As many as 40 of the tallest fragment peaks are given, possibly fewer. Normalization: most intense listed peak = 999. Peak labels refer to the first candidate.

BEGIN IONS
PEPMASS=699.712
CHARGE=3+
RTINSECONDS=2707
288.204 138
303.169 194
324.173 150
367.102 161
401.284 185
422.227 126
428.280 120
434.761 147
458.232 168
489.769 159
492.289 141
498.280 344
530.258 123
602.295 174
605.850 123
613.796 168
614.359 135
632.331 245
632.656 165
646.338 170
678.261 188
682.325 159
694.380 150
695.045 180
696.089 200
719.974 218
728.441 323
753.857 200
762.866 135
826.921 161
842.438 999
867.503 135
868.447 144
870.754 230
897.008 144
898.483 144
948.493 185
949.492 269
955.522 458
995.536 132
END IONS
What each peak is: {"288.204": "y2", "401.284": "y3", "842.438": "y6", "955.522": "y7", "428.280": "b4", "995.536": "b9", "498.280": "b9^2", "826.921": "y13-NH3^2", "489.769": "b9-NH3^2"}
Sequence: SIKVPNLNEFIDYYILR
Conf.: 90%
Close rivals: none in contention
Calculated mass: 2096.1306 Da | Explained intensity: 33% | Bonds covered: 6 of 16 | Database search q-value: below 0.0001 | Precursor neutral mass: 2096.114 Da

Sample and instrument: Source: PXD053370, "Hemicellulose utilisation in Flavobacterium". This one is from Flavobacterium sp. F52. Experimental condition: strain: DSM2064 (UW101); material: whole cells; medium: minimal A medium with glucose. Proteins were subjected to digestion with trypsin. Analysis was carried out on Orbitrap Fusion.